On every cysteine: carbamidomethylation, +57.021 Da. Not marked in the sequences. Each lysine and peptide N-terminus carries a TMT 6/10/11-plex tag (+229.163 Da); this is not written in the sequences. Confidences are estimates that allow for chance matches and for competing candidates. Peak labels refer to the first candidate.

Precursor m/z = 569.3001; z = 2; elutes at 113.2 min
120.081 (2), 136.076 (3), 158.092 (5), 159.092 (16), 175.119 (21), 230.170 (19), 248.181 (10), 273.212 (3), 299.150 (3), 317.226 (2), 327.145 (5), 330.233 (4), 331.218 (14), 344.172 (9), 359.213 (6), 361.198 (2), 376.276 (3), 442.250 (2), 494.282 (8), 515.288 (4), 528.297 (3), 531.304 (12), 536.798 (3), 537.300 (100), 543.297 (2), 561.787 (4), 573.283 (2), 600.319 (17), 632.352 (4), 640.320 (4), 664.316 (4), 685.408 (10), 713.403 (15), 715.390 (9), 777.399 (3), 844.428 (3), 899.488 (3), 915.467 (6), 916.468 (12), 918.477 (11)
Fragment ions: 175.119 [y1]; 361.198 [y2]; 531.304 [y4]; 632.352 [y5]; 359.213 [b1]; 664.316 [b4]; 777.399 [b5]; 158.092 [y1-NH3]; 344.172 [y2-NH3]; 715.390 [y6-CH4SO]; 442.250 [b2-CH4SO]; 543.297 [b3-CH4SO]; 600.319 [b4-CH4SO]; 713.403 [b5-CH4SO]; 899.488 [b6-CH4SO]; 331.218 [a1]; 537.300 [precursor-CH4SO(2+)]; 159.092 [immonium W]; 230.170 [whole tag]
Candidate sequences:
1) EM(ox)TGIWR (confidence 0.85)
2) EM(ox)TGLWR (confidence 0.10)
The I/L forms fit the peaks equally well.
Modifications: oxidation on M2
Precursor error: +0.5 ppm
Explained intensity: 71%
Bonds covered: 6 of 6
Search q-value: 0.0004
Precursor neutral mass: 1136.586 Da
Order not fixed by the main ion series: none

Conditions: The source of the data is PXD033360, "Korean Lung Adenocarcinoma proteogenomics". The analysed material came from Homo sapiens. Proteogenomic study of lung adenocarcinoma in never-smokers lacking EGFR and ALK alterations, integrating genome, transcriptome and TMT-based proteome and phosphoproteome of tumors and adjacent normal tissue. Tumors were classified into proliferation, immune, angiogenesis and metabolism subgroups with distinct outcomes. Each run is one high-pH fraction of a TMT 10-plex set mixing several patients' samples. Cryo-pulverized tissue lysed in 8 M urea, reduced, alkylated, LysC/trypsin digested, TMT 10-plex labelled, high-pH reversed-phase fractionated (24 fractions), nanoLC C18 50 cm, 180 min gradient, Q Exactive DDA HCD. Sample conditions: material: lung tissue; clinical group: never-smoker lung adenocarcinoma without EGFR or ALK alteration; extract: tryptic peptides, high-pH reversed-phase fraction, global proteome; fraction: 8. For digestion, trypsin was used. Acquisition details: instrument Q Exactive, fragmentation HCD.